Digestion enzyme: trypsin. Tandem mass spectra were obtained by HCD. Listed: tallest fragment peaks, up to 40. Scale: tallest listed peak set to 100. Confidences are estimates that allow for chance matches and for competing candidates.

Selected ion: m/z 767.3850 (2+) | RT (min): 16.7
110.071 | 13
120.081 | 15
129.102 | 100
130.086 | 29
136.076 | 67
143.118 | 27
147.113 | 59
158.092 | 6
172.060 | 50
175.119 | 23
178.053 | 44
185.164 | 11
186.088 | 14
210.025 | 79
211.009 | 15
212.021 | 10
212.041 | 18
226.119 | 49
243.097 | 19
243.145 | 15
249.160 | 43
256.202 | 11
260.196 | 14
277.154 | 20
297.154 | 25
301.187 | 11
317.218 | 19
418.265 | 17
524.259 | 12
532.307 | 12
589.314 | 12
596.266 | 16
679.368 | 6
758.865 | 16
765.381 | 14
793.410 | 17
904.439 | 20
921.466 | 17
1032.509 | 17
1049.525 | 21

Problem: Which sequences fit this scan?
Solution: [Acetyl]-EANKQQNFNTGIK
Reliability: 0.99

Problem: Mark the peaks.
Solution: 120.081 immonium F | 129.102 y_1-H2O | 130.086 y_1-NH3 | 147.113 y_1 | 172.060 b_1 | 243.097 b_2 | 260.196 y_2 | 317.218 y_3 | 418.265 y_4 | 532.307 y_5 | 589.314 y_10(2+) | 596.266 b_5-NH3 | 679.368 y_6 | 758.865 p-NH3(2+) | 793.410 y_7 | 904.439 y_8-NH3 | 921.466 y_8 | 1032.509 y_9-NH3 | 1049.525 y_9

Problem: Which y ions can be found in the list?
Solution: y1, y2, y3, y4, y5, y6, y7, y8, y9 and y10.

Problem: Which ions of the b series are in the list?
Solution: b1 and b2.

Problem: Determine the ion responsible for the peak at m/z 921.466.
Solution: The ion at m/z 921.466 is y_8, corresponding to the last 8 residues (QNFNTGIK), charge 1+.

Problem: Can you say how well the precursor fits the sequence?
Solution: A theoretical m/z of 767.3864 puts the error at -1.9 ppm.